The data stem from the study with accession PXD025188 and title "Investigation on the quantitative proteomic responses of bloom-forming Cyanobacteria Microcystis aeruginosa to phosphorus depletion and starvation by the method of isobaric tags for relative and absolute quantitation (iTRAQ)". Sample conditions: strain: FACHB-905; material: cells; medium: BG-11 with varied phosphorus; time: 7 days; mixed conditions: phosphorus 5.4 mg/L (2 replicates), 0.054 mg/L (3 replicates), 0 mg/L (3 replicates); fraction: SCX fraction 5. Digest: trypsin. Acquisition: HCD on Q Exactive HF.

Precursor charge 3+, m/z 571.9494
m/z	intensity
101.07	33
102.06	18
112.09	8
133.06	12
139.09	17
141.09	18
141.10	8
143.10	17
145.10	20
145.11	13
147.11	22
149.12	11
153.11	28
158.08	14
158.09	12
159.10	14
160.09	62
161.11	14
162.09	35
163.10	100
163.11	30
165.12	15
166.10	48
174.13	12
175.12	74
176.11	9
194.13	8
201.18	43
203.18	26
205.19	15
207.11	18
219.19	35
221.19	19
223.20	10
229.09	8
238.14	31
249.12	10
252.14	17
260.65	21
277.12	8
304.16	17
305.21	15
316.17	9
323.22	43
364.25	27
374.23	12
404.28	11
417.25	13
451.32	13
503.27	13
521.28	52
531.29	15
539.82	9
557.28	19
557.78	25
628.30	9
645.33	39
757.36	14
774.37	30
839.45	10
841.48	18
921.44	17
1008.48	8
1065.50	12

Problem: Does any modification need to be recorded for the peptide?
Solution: Yes - an iTRAQ 8-plex tag on the N-terminus.

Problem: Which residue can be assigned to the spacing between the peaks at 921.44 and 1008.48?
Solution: The observed gap, 87.04, agrees with the residue mass of serine (S), 87.03.

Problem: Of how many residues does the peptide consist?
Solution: It has 12 residues.

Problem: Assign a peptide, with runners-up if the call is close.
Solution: (+304.21)-SEQGSFENNLER, near certain, 99%

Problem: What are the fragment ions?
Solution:
175.12 → y1 +R
304.16 → y2 +E
417.25 → y3 +L
531.29 → y4 +N
645.33 → y5 +N
774.37 → y6 +E
921.44 → y7 +F
1008.48 → y8 +S
1065.50 → y9 +G
521.28 → b2 +(+304.21)-SE
158.09 → y1-NH3
628.30 → y5-NH3
364.25 → a1
101.07 → imm. Q
102.06 → imm. E
112.09 → imm. R-NH3

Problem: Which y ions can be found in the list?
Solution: y1, y2, y3, y4, y5, y6, y7, y8 and y9.

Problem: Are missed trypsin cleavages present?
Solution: No missed cleavages.

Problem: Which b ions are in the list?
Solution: b2.

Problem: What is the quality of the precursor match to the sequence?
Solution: Theoretical m/z = 571.9497, thus error = -0.5 ppm.